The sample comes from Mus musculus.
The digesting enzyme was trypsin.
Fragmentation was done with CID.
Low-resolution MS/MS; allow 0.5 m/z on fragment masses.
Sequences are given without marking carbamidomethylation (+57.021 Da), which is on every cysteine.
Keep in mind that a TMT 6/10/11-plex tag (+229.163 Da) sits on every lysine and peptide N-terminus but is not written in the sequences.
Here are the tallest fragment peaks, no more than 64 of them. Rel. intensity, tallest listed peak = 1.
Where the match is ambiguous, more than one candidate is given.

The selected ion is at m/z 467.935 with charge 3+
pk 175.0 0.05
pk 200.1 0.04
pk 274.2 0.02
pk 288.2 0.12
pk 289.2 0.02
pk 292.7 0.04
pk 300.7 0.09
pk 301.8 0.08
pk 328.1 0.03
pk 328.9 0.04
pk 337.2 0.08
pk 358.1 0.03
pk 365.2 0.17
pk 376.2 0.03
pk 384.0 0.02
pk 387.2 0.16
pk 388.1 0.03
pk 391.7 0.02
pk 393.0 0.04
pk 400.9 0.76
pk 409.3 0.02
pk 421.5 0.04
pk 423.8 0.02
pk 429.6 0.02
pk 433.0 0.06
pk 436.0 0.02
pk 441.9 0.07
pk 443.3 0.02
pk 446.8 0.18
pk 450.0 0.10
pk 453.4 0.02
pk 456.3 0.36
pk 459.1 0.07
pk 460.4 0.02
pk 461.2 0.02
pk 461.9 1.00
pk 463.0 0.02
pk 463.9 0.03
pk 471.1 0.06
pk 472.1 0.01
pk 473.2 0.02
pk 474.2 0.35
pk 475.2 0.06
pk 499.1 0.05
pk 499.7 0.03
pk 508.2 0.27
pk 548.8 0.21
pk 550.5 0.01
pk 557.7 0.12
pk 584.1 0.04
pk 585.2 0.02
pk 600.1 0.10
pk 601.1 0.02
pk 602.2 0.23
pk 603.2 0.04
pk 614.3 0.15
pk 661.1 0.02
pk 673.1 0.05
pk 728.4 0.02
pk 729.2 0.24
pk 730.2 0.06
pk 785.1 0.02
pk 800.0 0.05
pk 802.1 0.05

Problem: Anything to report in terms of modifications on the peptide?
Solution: Nope.

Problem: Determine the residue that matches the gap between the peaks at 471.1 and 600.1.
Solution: The two peaks differ by 129.0; this matches glutamate (E), residue mass 129.0.

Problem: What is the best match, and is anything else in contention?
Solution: QIEEAQSVLR
Confidence in the match: 99%

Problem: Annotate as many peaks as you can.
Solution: 175.0 = y1, 288.2 = y2, 300.7 = b3^2, 337.2 = y6^2, 358.1 = b1, 365.2 = b4^2, 387.2 = y3, 388.1 = y3 iso1, 400.9 = b5^2, 461.9 = parent-H2O^3, 471.1 = b2, 472.1 = b2 iso1, 474.2 = y4, 475.2 = y4 iso1, 508.2 = b7^2, 548.8 = b8-H2O^2, 557.7 = b8^2, 600.1 = b3, 601.1 = b3 iso1, 602.2 = y5, 603.2 = y5 iso1, 614.3 = b9^2, 673.1 = y6, 729.2 = b4, 730.2 = b4 iso1

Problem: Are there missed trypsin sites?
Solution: The peptide contains none.

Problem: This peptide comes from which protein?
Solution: Solute carrier family 22 member 17 (Slc22a17, Q9D9E0), residues 129 to 138.